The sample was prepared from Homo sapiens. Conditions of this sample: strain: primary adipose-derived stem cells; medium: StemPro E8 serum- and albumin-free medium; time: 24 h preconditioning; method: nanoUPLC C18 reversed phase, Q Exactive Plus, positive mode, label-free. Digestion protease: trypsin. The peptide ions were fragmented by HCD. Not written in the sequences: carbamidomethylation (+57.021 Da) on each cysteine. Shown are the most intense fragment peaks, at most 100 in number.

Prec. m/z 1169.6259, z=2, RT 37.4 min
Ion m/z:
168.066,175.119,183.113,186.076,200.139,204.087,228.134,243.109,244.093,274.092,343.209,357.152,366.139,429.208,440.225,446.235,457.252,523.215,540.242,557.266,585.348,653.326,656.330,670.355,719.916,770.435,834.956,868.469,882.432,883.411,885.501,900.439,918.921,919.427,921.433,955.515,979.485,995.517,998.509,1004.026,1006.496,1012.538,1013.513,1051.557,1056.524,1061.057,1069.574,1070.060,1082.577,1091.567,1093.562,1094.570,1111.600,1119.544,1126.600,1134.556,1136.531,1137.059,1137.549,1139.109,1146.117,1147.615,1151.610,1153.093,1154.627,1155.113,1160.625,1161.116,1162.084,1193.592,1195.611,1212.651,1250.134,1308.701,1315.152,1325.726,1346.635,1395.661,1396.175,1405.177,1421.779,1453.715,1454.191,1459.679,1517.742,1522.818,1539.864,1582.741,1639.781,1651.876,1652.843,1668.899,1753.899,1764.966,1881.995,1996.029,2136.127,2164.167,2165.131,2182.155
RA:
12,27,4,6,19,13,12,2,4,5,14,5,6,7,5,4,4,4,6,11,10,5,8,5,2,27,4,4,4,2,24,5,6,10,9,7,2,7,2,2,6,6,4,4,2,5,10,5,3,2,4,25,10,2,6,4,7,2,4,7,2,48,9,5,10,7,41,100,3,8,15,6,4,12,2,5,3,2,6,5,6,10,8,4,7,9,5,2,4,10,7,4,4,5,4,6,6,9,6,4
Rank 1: SLNNQIETLLTPEGSRKNPAR
Posterior probability: 99%
Chemical formula: C98H168N32O34 | Mass error: -1.2 ppm | Explained intensity: 64% | Cleavages seen: 15 of 20 | From protein: Collagen alpha-2(I) chain (COL1A2, P08123) | Taxon: Homo sapiens | Observed mass: 2337.237 Da | Residues the ladder does not order: S1-L2, P12-E13, G14-R16, P19-A20
Matched peaks: y1 at 175.119; b2-H2O at 183.113; int(LN-CO) at 200.139; int(LN) at 228.134; int(NQ) at 243.109; y3 at 343.209; int(NNQ) at 357.152; b4 at 429.208; y4-NH3 at 440.225; y4 at 457.252; b5-NH3 at 540.242; b5 at 557.266; y5 at 585.348; b6-NH3 at 653.326; b6 at 670.355; y13^2+ at 719.916; y14^2+ at 770.435; y15^2+ at 834.956; y8-NH3 at 868.469; b8-H2O at 882.432; b8-NH3 at 883.411; y8 at 885.501; b8 at 900.439; y17^2+ at 955.515; b9-H2O at 995.517; b18^2+ at 998.509; y18-NH3^2+ at 1004.026; y18^2+ at 1012.538; b9 at 1013.513; y19-NH3^2+ at 1061.057; y19^2+ at 1069.574; b20^2+ at 1082.577; y10-NH3 at 1094.570; y10 at 1111.600; b10 at 1126.600; prec-H2O^2+ at 1160.625; prec-NH3^2+ at 1161.116; y11-NH3 at 1195.611; y11 at 1212.651; y12-NH3 at 1308.701; y12 at 1325.726; y13-NH3 at 1421.779; y14-NH3 at 1522.818; y14 at 1539.864; y15-NH3 at 1651.876; y15 at 1668.899; b16 at 1753.899; y16-NH3 at 1764.966; b17 at 1881.995; b18 at 1996.029; a20 at 2136.127; b20 at 2164.167